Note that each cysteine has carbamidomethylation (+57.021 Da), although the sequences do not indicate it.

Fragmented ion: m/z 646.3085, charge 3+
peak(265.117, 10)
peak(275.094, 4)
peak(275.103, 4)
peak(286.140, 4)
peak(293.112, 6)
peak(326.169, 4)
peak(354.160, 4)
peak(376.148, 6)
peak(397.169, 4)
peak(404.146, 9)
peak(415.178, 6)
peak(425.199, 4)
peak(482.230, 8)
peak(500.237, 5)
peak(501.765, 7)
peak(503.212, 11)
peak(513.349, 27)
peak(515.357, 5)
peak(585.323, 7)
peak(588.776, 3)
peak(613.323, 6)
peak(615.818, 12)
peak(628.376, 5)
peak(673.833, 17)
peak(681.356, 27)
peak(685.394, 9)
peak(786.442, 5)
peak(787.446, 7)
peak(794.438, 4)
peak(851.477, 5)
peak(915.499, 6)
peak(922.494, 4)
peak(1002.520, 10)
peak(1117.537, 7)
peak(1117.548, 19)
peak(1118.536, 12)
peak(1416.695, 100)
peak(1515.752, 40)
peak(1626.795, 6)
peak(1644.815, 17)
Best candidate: EYEVADIDSETGDPIKR
ID confidence: very strong
Mods: none
Intensity explained: 70%
Backbone bonds with an ion: 11 of 16
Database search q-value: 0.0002
Protein's organism: Caulobacter vibrioides
Neutral mass: 1935.904 Da
Fragment assignments: 265.117 = a2 | 275.103 = b2-H2O | 286.140 = int(VAD) | 293.112 = b2 | 326.169 = int(DPI) | 404.146 = b3-H2O | 415.178 = int(EVAD) | 501.765 = y9++ | 503.212 = b4-H2O | 513.349 = y4 | 615.818 = y11++ | 628.376 = y5 | 685.394 = y6 | 786.442 = y7 | 915.499 = y8 | 1002.520 = y9 | 1117.548 = y10 | 1416.695 = y13 | 1515.752 = y14 | 1626.795 = y15-H2O | 1644.815 = y15

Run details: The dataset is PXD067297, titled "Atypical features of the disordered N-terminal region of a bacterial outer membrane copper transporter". The sample was taken from Caulobacter vibrioides NA1000. Recorded for this sample: strain: NA1000; medium: PYE. The peptides result from digestion with trypsin. MS used: timsTOF Pro.